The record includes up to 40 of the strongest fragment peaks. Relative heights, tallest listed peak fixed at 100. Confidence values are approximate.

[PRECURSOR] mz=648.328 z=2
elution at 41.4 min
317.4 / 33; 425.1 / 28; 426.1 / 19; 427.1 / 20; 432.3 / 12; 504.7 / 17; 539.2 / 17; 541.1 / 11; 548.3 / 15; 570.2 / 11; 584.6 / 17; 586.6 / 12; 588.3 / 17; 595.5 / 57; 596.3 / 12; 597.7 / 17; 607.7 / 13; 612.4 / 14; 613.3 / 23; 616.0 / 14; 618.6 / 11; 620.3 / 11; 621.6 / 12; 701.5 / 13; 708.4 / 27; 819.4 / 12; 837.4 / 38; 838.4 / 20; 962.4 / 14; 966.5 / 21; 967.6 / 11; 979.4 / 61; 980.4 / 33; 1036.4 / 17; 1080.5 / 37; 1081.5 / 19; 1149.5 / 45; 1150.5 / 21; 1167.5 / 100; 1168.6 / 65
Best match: KSNEELYDGLK
Assignment confidence: 99%
Mods: none
Observed mass: 1294.641 Da
Order taken from the database: none
Ion assignments:
| m/z | ion |
|---|---|
| 317.4 | y3 |
| 432.3 | y4 |
| 570.2 | b5-H2O |
| 588.3 | b5 |
| 595.5 | y5 |
| 596.3 | y5 M+1 |
| 701.5 | b6 |
| 708.4 | y6 |
| 819.4 | y7-H2O |
| 837.4 | y7 |
| 838.4 | y7 M+1 |
| 962.4 | b8-NH3 |
| 966.5 | y8 |
| 967.6 | y8 M+1 |
| 979.4 | b8 |
| 980.4 | b8 M+1 |
| 1036.4 | b9 |
| 1080.5 | y9 |
| 1081.5 | y9 M+1 |
| 1149.5 | b10 |
| 1167.5 | y10 |
| 1168.6 | y10 M+1 |

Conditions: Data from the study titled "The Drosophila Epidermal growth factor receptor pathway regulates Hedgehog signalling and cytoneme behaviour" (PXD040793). The sample under study is from Drosophila melanogaster. The sample: material: whole larvae; genotype: act-Gal4, Gal80ts > UAS-Ihog-RFP; treatment: RFP-Trap pull-down of Ihog-RFP; time: 18 h transgene expression; extract: RFP-Trap immunoprecipitate. Cleavage enzyme: trypsin. Run on LTQ Orbitrap Velos, fragmented with CID. Low-resolution MS/MS; allow 0.5 m/z on fragment masses.